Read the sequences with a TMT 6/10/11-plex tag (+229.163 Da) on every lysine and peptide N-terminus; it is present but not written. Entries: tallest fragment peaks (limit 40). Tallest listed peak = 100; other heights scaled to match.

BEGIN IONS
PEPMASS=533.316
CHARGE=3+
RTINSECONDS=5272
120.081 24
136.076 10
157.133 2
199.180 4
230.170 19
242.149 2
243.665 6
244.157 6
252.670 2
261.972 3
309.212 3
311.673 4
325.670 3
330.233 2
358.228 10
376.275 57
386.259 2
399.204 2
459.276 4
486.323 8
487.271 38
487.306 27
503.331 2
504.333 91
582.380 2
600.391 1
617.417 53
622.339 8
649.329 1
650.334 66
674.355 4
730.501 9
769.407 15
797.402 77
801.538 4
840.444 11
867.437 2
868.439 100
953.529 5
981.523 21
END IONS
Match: QEYFAIIQK, probability 99%
Mods: only the fixed ones
Chemical formula: C70[13C]8H122N14[15N]2O19
Calculated monoisotopic mass: 1596.9281 Da
Matched intensity: 95%
Bonds covered: 8 of 8
Annotation: F immonium = 120.08, Y immonium = 136.08, cleaved tag = 230.17, internal IQ = 242.15, y2-NH3(2+) = 244.16, y2(2+) = 252.67, y3(2+) = 309.21, a1 = 330.23, b1 = 358.23, y1 = 376.28, a2 = 459.28, y2-H2O = 486.32, b2 = 487.27, y2-NH3 = 487.31, y2 = 504.33, y3-NH3 = 600.39, y3 = 617.42, a3 = 622.34, b3 = 650.33, y4 = 730.50, a4 = 769.41, b4 = 797.40, y5 = 801.54, a5 = 840.44, b5 = 868.44, a6 = 953.53, b6 = 981.52

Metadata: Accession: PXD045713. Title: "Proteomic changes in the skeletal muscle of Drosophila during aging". The origin of the sample is Drosophila melanogaster. Recorded for this sample: run type: fraction series; strain: w1118; material: thorax (skeletal muscle), male; mixed conditions: age 1 week and 8 weeks; fraction: 3. The proteins underwent trypsin digestion. For these measurements the instrument was Orbitrap Fusion and fragmentation was done by HCD.